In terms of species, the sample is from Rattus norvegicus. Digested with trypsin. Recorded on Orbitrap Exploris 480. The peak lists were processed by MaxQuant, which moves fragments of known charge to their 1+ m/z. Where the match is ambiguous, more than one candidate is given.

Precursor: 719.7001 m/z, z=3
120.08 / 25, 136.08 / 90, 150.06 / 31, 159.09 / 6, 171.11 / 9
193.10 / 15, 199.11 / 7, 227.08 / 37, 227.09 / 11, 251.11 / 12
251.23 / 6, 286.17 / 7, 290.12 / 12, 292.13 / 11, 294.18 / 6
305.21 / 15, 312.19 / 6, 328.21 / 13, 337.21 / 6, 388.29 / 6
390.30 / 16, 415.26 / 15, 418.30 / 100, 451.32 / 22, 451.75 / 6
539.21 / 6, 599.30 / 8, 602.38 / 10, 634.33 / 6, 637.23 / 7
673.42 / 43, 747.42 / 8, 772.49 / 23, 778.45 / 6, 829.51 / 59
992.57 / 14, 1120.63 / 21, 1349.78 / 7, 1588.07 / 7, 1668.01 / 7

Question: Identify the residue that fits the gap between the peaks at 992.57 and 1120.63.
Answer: Taking the difference yields 128.06, in agreement with glutamine (Q), residue mass 128.06.

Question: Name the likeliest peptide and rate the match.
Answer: [TMTpro]-IPSAVGYQPTLATDMGTM - 99%

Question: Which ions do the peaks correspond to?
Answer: 136.08 (Imm-Y); 150.06 (y1); 171.11 (int AV); 199.11 (int PT); 251.11 (y2); 286.17 (int TLA); 290.12 (y3-18); 292.13 (int YQ); 294.18 (int PTL-18); 305.21 (cleaved tag); 312.19 (int PTL); 390.30 (a1); 418.30 (b1); 599.30 (int PTLATD); 602.38 (b3); 637.23 (y6-18); 673.42 (b4); 772.49 (b5); 829.51 (b6); 992.57 (b7); 1120.63 (b8)

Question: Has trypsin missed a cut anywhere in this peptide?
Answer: Zero.